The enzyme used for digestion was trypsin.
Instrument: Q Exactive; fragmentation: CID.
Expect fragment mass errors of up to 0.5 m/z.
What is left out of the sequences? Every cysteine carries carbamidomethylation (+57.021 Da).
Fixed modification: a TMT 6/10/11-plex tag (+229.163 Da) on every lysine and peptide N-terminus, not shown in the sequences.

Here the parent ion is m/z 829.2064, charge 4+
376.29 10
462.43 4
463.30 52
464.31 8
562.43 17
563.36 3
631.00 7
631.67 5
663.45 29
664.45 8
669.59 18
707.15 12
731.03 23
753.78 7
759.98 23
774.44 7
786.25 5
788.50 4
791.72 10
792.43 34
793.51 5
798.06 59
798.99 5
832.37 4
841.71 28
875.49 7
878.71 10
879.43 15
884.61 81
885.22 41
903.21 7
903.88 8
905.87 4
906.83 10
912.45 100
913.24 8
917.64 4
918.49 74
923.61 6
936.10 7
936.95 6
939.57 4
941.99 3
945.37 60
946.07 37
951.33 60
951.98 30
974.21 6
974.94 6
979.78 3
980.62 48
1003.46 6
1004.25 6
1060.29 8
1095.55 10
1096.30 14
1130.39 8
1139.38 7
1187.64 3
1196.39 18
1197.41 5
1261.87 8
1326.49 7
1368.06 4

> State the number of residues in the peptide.
Residues: 21.

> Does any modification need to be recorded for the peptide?
No, nothing to report.

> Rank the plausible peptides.
EKSELKMEIDDLASNMETVSK
Confidence in the match: 0.98
Not ruled out: n/a

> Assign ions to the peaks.
y1 376.29; y2 463.30; y3 562.43; y4 663.45; y5 792.43; y6 923.61; y6(2+) 462.43; b10(2+) 946.07; b11(3+) 669.59; b12(2+) 1060.29; b12(3+) 707.15; b13(2+) 1095.55; b13(3+) 731.03; b14(2+) 1139.38; b14(3+) 759.98; b15(2+) 1196.39; b15(3+) 798.06; b16(2+) 1261.87; b16(3+) 841.71; b17(3+) 884.61; b18(3+) 918.49; b19(3+) 951.33; y5-H2O 774.44; y2 M+1 464.31; y3 M+1 563.36; y4 M+1 664.45; y5 M+1 793.51